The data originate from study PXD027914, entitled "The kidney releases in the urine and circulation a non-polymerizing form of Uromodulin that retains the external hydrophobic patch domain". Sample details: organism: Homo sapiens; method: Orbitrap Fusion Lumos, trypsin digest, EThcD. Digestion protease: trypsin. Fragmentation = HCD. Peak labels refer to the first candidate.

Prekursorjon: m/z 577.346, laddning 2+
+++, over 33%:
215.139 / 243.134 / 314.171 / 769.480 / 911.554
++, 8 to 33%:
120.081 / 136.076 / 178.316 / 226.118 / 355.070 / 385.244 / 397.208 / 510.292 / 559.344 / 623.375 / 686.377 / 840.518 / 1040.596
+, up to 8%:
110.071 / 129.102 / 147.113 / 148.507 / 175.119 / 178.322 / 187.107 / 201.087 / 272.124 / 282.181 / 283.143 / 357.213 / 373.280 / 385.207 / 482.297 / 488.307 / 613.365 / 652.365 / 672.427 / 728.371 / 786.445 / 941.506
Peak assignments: 129.102 is y1-H2O, 147.113 is y1, 201.087 is internal EA, 215.139 is a2, 243.134 is b2, 272.124 is internal EAA, 282.181 is internal APL, 314.171 is b3, 357.213 is a4, 373.280 is y3, 385.207 is b4, 385.244 is y7 2+, 397.208 is internal PLAD, 488.307 is y4, 510.292 is internal PLADI, 559.344 is y5, 623.375 is internal PLADIL, 672.427 is y6, 769.480 is y7, 840.518 is y8, 911.554 is y9, 1040.596 is y10
Peptide matches:
1) LEAAPLADILK (99%)
Calculated monoisotopic mass: 1152.6754 Da
Explained intensity: 77%
Bonds covered: 9 of 10
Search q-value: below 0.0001
Measured neutral mass: 1152.677 Da
Residues whose order the peaks leave open: none